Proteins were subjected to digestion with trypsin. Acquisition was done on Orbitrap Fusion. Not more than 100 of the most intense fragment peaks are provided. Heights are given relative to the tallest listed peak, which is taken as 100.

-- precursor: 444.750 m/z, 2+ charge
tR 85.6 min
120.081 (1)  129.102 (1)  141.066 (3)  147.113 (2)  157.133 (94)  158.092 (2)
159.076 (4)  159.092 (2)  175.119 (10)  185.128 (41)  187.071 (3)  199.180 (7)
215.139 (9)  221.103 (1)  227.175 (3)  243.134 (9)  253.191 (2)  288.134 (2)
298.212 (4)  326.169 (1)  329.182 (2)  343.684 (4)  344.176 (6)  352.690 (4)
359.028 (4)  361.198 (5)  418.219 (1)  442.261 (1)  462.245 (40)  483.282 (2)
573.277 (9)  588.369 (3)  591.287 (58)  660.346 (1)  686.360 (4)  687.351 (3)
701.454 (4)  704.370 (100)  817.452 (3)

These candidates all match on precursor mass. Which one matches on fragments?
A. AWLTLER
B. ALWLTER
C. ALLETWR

C, that is, ALLETWR. Matched b and y ions by option: 2 for A, 5 for B and 9 for C.

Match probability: 99%
Annotation:
m/z 175.119: y1
m/z 361.198: y2
m/z 462.245: y3
m/z 591.287: y4
m/z 704.370: y5
m/z 352.690: y5²⁺
m/z 817.452: y6
m/z 185.128: b2
m/z 298.212: b3
m/z 158.092: y1-NH3
m/z 573.277: y4-H2O
m/z 686.360: y5-H2O
m/z 687.351: y5-NH3
m/z 343.684: y5-H2O²⁺
m/z 157.133: a2
m/z 199.180: int LL-CO
m/z 215.139: int LE-CO
m/z 227.175: int LL
m/z 243.134: int LE
m/z 288.134: int TW
m/z 159.092: immonium W